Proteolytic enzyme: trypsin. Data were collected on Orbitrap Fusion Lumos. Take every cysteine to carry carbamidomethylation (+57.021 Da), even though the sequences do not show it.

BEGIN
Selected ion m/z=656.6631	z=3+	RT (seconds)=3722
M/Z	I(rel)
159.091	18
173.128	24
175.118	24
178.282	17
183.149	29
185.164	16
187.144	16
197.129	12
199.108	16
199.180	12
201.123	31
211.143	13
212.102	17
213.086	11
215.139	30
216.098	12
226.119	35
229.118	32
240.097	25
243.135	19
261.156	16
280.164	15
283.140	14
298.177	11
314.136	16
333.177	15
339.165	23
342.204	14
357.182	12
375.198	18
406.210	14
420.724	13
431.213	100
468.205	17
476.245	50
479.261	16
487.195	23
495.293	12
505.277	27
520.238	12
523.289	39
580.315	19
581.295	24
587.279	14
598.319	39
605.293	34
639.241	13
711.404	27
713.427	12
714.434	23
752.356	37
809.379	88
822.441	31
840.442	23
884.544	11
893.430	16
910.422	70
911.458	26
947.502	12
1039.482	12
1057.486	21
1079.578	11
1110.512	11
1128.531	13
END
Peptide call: QQVELLEAFTGFETNNK 0.99
PTMs: none; Formula: C87H134N22O30; Monoisotopic mass: 1966.9636 Da; Precursor mass error: +2.0 ppm; Matched intensity: 51%; Observed mass: 1966.967 Da
Peak assignments: 261.156 is y2, 375.198 is y3, 476.245 is y4, 605.293 is y5, 752.356 is y6, 809.379 is y7, 910.422 is y8, 1057.486 is y9, 1128.531 is y10, 598.319 is b5, 711.404 is b6, 840.442 is b7, 587.279 is y5-H2O, 1039.482 is y9-H2O, 1110.512 is y10-H2O, 911.458 is y16-H2O 2+, 240.097 is b2-NH3, 339.165 is b3-NH3, 468.205 is b4-NH3, 581.295 is b5-NH3, 822.441 is b7-H2O, 201.123 is VE-CO internal, 215.139 is EL-CO internal, 216.098 is TN internal, 229.118 is VE internal, 243.135 is EL internal, 342.204 is VEL internal